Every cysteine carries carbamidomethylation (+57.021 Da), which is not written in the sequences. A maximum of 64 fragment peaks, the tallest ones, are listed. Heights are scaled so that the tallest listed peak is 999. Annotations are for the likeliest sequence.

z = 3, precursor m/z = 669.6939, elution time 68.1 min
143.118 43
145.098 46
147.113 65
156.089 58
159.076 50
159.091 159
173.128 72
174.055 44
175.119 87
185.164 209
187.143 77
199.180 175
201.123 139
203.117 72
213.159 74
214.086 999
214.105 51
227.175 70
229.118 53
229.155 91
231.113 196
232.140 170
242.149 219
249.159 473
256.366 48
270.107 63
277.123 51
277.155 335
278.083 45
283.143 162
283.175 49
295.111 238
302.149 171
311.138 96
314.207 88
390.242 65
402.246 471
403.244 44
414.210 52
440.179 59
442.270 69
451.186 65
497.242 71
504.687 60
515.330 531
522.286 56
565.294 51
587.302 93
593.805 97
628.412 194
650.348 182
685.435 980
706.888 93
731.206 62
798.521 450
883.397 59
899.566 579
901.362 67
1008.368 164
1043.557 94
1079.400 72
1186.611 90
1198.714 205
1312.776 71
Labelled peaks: 175.119 = y1 +R, 232.140 = y2 +G, 402.246 = y4 +GL, 515.330 = y5 +L, 628.412 = y6 +I, 685.435 = y7 +G, 798.521 = y8 +L, 899.566 = y9 +T, 1198.714 = y11 +GK(gg), 1312.776 = y12 +N, 295.111 = b2 +FM(ox), 231.113 = b2-64, 414.210 = int. NGK(gg)
Proposed sequence: FM(ox)GTELNGK(gg)TLGILGLGR
Confidence in the match: high
Runners-up: n/a
Mods: oxidation on M2 and a diglycine remnant of ubiquitin on K9
Mass error: -1.0 ppm
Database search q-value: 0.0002
Neutral mass: 2006.060 Da

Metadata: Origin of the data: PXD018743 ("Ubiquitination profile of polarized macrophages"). Source species: Mus musculus. Experimental condition: material: macrophages; treatment: interleukin-4; extract: K-ε-GG ubiquitin remnant peptide enrichment. Digestion of the proteins employed trypsin. Instrument used: Q Exactive. Fragmentation used: HCD.